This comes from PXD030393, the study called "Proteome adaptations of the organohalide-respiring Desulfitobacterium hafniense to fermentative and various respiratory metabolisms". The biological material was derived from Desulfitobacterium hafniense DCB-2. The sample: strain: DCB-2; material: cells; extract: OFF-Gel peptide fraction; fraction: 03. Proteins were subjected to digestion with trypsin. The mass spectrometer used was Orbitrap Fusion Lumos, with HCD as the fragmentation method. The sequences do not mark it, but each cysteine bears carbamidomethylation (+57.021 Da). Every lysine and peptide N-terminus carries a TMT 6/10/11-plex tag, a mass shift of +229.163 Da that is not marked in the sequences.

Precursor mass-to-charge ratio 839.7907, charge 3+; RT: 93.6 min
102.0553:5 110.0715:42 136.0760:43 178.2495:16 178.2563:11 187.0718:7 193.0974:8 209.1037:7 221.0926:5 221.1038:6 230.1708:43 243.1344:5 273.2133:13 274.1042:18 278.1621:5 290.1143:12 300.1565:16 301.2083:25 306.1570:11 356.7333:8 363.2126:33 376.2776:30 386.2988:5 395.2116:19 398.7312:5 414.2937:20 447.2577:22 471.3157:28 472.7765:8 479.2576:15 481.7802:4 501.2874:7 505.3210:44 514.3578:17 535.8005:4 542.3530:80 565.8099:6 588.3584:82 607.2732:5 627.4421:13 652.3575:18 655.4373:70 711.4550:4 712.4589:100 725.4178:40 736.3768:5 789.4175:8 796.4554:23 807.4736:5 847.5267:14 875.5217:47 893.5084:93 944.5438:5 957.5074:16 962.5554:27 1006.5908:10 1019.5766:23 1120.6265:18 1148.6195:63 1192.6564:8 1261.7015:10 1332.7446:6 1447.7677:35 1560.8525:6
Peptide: ALGAIGYSGELADLPAHM[Oxidation]EK
Probability: 99%
PTMs: oxidation on M18
Precursor mass error: +6.0 ppm
Matched intensity: 92%
Backbone bonds with an ion: 18 of 19
Protein: Methylthioribose-1-phosphate isomerase (mtnA, B8FRM1)
Measured neutral mass: 2516.350 Da
Peptide ends: one end was not made by the enzyme
Residues whose order the peaks leave open: P15-A16
Peaks accounted for: y1 376.2776, y2 505.3210, y3 652.3575, y4 789.4175, y4²⁺ 395.2116, y6 957.5074, y6²⁺ 479.2576, y7²⁺ 535.8005, b1 301.2083, b2 414.2937, b3 471.3157, b4 542.3530, b5 655.4373, b6 712.4589, b7 875.5217, b8 962.5554, b9 1019.5766, b10 1148.6195, b11 1261.7015, b12 1332.7446, b13 1447.7677, b14 1560.8525, y3-CH4SO 588.3584, y4-CH4SO 725.4178, y4-CH4SO²⁺ 363.2126, y5-CH4SO 796.4554, y6-CH4SO 893.5084, y6-CH4SO²⁺ 447.2577, y7-CH4SO 1006.5908, y9-CH4SO 1192.6564, b8-H2O 944.5438, a1 273.2133, a2 386.2988, a4 514.3578, a5 627.4421, a7 847.5267, a10 1120.6265, GE internal 187.0718, GY-CO internal 193.0974, AH internal 209.1037, GY internal 221.0926, EL internal 243.1344, SGE internal 274.1042, GEL internal 300.1565, PAH internal 306.1570, imm(E) 102.0553, imm(H) 110.0715, imm(Y) 136.0760, whole tag 230.1708